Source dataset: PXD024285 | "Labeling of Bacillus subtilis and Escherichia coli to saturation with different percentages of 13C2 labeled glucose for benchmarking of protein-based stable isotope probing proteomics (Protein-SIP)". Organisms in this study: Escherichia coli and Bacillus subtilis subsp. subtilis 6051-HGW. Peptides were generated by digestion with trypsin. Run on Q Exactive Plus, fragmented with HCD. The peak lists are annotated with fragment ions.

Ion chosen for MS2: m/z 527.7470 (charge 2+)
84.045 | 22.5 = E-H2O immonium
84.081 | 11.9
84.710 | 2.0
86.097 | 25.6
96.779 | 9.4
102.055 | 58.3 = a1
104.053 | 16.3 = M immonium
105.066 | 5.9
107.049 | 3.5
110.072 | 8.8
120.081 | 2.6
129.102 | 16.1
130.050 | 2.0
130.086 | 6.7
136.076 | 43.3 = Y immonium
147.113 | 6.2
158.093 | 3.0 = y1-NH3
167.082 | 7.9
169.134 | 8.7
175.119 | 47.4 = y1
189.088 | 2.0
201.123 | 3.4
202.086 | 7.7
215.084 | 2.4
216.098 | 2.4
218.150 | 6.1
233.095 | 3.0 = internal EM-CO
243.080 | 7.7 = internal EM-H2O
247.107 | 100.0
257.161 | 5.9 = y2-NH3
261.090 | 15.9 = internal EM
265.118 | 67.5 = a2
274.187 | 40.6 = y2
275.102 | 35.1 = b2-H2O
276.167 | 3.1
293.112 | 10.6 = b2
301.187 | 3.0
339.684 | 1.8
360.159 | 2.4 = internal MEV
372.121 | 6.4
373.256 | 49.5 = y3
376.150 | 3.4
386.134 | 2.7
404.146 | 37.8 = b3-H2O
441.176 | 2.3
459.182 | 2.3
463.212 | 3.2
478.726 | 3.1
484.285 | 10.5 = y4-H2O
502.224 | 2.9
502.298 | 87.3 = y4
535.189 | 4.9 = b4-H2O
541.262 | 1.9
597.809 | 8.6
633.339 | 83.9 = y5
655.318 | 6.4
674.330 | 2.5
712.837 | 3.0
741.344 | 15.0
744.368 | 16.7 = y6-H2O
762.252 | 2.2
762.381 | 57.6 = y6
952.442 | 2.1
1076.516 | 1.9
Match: EYEMEVVR
Estimated probability: 99%
Modifications: none
Calculated monoisotopic mass: 1053.4801 Da
Mass error: -0.6 ppm
Protein: Carbamoyl phosphate synthase large chain (carB, P63737)
Location: 215-222
Observed mass: 1053.479 Da
Order taken from the database: E1-Y2